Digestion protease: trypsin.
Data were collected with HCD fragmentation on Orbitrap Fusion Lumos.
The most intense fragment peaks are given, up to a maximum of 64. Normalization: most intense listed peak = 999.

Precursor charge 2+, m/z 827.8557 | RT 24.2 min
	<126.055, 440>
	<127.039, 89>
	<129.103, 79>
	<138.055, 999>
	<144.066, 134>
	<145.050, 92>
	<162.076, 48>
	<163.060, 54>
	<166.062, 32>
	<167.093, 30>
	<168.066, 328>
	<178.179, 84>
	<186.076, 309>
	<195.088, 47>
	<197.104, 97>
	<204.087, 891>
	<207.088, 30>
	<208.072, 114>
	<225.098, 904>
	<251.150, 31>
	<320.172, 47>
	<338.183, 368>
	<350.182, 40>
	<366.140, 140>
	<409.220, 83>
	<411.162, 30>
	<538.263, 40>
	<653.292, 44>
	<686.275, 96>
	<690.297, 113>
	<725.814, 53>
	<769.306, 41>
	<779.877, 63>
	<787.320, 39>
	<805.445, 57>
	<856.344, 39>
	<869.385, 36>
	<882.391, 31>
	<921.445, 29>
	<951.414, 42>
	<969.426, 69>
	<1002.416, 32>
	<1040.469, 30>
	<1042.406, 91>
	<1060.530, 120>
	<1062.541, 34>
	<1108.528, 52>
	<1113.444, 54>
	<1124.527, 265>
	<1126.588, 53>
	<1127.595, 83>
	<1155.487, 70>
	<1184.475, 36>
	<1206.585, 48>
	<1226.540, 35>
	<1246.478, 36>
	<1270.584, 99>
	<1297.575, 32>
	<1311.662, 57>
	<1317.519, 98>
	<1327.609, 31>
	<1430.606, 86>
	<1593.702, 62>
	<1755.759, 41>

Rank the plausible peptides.
SHLAEDSQTHSADAAD
Assignment confidence: 99%

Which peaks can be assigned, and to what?
m/z 225.10: b2
m/z 338.18: b3
m/z 690.30: b13^2
m/z 1317.52: y13
m/z 197.10: a2
m/z 686.28: y7
m/z 1430.61: y14
m/z 409.22: b4
m/z 969.43: b9
m/z 725.81: b14^2
m/z 320.17: b3-H2O
m/z 653.29: b6
m/z 951.41: b9-H2O
m/z 769.31: y8-H2O
m/z 538.26: b5
m/z 787.32: y8
m/z 1246.48: y12
m/z 1002.42: y10
m/z 411.16: int HSAD
m/z 207.09: b2-H2O